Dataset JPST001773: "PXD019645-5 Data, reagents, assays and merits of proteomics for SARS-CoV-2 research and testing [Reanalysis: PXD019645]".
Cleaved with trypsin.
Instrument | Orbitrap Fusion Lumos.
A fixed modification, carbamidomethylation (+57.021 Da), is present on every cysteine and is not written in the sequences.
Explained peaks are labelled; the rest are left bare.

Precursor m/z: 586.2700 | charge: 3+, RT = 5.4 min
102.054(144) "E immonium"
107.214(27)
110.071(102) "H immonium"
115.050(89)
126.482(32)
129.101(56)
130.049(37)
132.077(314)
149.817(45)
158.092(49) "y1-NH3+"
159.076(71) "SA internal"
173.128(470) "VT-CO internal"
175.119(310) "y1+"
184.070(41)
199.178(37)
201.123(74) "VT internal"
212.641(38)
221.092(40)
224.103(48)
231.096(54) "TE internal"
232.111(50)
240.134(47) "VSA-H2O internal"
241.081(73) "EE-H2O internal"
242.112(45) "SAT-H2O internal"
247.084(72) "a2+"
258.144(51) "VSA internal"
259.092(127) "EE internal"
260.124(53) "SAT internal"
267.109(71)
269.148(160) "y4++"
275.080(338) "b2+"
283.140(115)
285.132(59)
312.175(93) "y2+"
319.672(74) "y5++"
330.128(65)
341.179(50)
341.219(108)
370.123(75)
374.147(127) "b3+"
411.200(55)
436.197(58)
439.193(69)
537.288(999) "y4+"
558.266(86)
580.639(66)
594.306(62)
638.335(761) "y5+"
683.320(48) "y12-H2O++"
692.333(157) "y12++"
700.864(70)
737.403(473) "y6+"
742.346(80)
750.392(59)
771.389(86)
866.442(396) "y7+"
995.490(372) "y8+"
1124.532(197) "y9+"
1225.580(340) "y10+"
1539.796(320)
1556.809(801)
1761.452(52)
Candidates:
  NCVSATEEEVTPQHR (prob. 99%)
Chemical formula: C70H113N23O28S; Theoretical neutral mass: 1755.7846 Da; Precursor error: +2.0 ppm; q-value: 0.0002; Residues whose order the peaks leave open: N1-C2, S4-A5, P12-Q13